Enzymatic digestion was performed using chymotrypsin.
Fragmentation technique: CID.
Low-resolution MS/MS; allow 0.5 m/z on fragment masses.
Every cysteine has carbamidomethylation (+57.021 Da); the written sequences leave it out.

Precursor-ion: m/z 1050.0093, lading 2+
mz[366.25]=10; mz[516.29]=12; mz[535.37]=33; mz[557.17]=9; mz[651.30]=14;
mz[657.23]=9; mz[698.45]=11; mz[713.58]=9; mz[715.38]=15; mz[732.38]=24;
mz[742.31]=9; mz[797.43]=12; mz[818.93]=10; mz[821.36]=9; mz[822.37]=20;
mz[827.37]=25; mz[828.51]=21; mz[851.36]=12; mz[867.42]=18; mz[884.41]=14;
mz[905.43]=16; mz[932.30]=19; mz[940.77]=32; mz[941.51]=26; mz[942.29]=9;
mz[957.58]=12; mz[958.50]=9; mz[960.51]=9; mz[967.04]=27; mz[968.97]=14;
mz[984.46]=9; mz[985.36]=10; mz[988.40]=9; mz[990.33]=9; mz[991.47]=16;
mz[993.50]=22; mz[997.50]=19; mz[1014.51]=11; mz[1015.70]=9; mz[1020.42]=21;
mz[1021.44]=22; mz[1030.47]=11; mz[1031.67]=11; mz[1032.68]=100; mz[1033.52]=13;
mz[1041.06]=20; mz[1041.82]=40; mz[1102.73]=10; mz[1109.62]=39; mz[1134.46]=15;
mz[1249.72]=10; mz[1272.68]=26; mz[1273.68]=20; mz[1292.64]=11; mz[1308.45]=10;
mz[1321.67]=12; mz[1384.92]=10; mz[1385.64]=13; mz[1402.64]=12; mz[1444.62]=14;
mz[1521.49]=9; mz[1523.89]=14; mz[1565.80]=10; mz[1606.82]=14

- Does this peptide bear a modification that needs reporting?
  No, none to report.

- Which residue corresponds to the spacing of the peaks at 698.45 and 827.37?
  The two peaks differ by 128.92; this matches glutamate (E), residue mass 129.04.

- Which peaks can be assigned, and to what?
  851.36 -> y7+, 1102.73 -> y9+ +HN, 1272.68 -> y11+ +GL, 698.45 -> b6+, 827.37 -> b7+ +E, 884.41 -> b8+ +G, 997.50 -> b9+ +L, 1134.46 -> b10+ +H, 1385.64 -> b12+ +NH, 940.77 -> b16++, 1606.82 -> b14-NH3+, 1041.06 -> precursor-H2O++, 1041.82 -> precursor-NH3++, 1273.68 -> y11+ iso1

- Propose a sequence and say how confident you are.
  TCSVLHEGLHNHHTEKSL
Confidence: confident

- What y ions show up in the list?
  y7, y9 and y11.